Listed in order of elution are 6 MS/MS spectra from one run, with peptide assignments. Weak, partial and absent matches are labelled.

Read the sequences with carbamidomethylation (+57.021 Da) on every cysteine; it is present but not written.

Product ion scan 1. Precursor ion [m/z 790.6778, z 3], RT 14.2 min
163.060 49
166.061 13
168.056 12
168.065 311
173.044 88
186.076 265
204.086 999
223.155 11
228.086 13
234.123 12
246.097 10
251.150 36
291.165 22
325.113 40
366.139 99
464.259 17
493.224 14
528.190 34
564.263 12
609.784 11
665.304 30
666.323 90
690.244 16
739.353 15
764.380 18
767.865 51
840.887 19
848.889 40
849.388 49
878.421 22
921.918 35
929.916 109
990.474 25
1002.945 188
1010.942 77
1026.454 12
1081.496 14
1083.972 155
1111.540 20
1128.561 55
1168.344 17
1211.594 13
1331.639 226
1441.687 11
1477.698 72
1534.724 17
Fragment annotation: 291.165 [y3], 493.224 [y5], 564.263 [y6], 665.304 [y7], 764.380 [y8], 878.421 [y9], 251.150 [b2], 464.259 [b4], 223.155 [a2], 168.065 [HexNAc-2H2O oxonium], 186.076 [HexNAc-H2O oxonium], 204.086 [HexNAc oxonium], 366.139 [HexHexNAc oxonium], 528.190 [Hex2HexNAc oxonium], 666.323 [Y1++], 739.353 [Y1+Fuc++], 767.865 [Y2++], 840.887 [Y2+Fuc++], 848.889 [Y3++], 929.916 [Y4++], 1010.942 [Y5++], 1128.561 [Y0], 1331.639 [Y1], 1477.698 [Y1+Fuc], 1534.724 [Y2], 849.388 [Y3++ iso1]
Best hit: IHN[Glycan:HexNAc3Hex3Fuc1]VTASDSGK
Reliability: 90%
Calculated mass: 2369.0116 Da | Precursor mass error: -0.0 ppm | Neutral mass: 2369.012 Da | Stretches of unproven order: I1-H2, S7-D8, S9-K11

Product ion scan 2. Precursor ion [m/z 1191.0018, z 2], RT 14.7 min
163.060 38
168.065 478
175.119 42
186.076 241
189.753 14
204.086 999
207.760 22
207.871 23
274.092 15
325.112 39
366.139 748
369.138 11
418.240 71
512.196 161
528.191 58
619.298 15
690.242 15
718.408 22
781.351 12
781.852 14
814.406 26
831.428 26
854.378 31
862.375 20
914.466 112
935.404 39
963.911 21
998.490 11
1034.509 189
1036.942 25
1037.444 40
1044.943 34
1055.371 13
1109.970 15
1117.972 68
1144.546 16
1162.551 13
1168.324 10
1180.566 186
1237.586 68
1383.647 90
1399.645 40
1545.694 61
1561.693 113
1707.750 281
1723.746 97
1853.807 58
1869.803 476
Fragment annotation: 175.119 [y1], 418.240 [y4], 168.065 [HexNAc-2H2O oxonium], 186.076 [HexNAc-H2O oxonium], 204.086 [HexNAc oxonium], 366.139 [HexHexNAc oxonium], 512.196 [HexHexNAcFuc oxonium], 528.191 [Hex2HexNAc oxonium], 619.298 [Y2++], 781.351 [Y4++], 831.428 [Y0], 862.375 [Y5++], 1034.509 [Y1], 1180.566 [Y1+Fuc], 1237.586 [Y2], 1383.647 [Y2+Fuc], 1399.645 [Y3], 1561.693 [Y4], 1723.746 [Y5], 781.852 [Y4++ iso1]
Best hit: AINDTAAR plus an N-glycan near 1550 Da; its composition is open
Reliability: 90%
Neutral mass: 2379.989 Da

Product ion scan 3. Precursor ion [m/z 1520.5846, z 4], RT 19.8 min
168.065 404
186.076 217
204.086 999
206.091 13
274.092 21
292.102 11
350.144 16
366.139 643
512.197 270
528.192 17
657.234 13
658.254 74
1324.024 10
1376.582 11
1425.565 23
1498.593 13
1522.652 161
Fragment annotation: no assignments
Best hit: unassigned
Neutral mass: 6078.309 Da

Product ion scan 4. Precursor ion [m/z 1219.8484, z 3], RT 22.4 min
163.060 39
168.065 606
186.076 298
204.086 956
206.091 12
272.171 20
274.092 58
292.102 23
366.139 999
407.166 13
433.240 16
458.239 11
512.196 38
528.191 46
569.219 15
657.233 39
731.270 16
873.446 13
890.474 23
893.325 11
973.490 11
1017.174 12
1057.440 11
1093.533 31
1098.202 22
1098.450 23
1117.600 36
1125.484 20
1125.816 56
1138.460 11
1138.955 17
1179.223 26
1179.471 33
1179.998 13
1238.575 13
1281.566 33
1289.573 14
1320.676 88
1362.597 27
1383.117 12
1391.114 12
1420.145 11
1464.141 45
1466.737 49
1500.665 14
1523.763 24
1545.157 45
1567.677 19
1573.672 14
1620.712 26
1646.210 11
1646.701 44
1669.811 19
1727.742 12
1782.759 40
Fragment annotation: 433.240 [y4], 890.474 [y8], 873.446 [y8-NH3], 168.065 [HexNAc-2H2O oxonium], 186.076 [HexNAc-H2O oxonium], 204.086 [HexNAc oxonium], 366.139 [HexHexNAc oxonium], 512.196 [HexHexNAcFuc oxonium], 528.191 [Hex2HexNAc oxonium], 1117.600 [Y0], 1320.676 [Y1], 1466.737 [Y1+Fuc], 1523.763 [Y2], 1669.811 [Y2+Fuc], 458.239 [internal PFNV]
Best hit: VQPFNVTQGK plus an N-glycan near 2540 Da; its composition is open
Reliability: 90%
Neutral mass: 3656.523 Da

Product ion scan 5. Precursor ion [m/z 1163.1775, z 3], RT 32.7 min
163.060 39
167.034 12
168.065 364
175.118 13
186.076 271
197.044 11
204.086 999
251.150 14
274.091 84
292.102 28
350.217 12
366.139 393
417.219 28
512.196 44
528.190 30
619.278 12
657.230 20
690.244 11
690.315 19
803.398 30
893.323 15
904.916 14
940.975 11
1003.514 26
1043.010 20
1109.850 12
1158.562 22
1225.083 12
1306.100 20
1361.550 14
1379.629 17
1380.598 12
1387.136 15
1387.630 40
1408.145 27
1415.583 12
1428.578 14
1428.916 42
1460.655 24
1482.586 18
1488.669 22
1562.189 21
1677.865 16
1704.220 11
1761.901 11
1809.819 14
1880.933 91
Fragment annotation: 175.118 [y1], 417.219 [y4], 619.278 [y6], 690.315 [y7], 803.398 [y8], 1003.514 [y10], 168.065 [HexNAc-2H2O oxonium], 186.076 [HexNAc-H2O oxonium], 204.086 [HexNAc oxonium], 366.139 [HexHexNAc oxonium], 512.196 [HexHexNAcFuc oxonium], 528.190 [Hex2HexNAc oxonium], 940.975 [Y1++], 1677.865 [Y0], 1880.933 [Y1]
Best hit: NGIYNITVLASDQGGR plus an N-glycan near 1810 Da; its composition is open
Reliability: 90%
Neutral mass: 3486.511 Da

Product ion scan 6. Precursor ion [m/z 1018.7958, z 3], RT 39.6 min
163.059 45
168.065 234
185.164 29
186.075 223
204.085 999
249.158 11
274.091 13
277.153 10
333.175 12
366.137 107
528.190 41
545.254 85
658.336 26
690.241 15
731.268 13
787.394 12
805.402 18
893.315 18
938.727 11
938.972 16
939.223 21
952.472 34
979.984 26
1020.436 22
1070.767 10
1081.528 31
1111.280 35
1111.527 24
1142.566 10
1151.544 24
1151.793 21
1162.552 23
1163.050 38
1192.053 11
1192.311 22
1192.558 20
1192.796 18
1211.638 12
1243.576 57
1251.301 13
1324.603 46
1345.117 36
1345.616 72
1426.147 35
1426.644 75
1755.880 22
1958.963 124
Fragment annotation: 333.175 [y3], 545.254 [y5], 658.336 [y6], 805.402 [y7], 952.472 [y8], 277.153 [b2], 1211.638 [b11], 787.394 [b8-NH3], 1081.528 [b10-NH3], 249.158 [a2], 168.065 [HexNAc-2H2O oxonium], 186.075 [HexNAc-H2O oxonium], 204.085 [HexNAc oxonium], 366.137 [HexHexNAc oxonium], 528.190 [Hex2HexNAc oxonium], 979.984 [Y1++], 1162.552 [Y3++], 1243.576 [Y4++], 1324.603 [Y5++], 1755.880 [Y0], 1958.963 [Y1], 1163.050 [Y3++ iso1]
Best hit: YLGN[Glycan:HexNAc4Hex3]ATAIFFLPDEGK
Reliability: 90%
Calculated mass: 3053.3639 Da | Precursor mass error: +0.5 ppm | Neutral mass: 3053.366 Da | Stretches of unproven order: Y1-L2, G3-I8, P12-D13, E14-K16

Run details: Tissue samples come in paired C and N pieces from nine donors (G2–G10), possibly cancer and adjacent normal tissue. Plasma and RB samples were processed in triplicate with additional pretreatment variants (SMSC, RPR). The digesting enzyme was trypsin. Peptides were fragmented with HCD.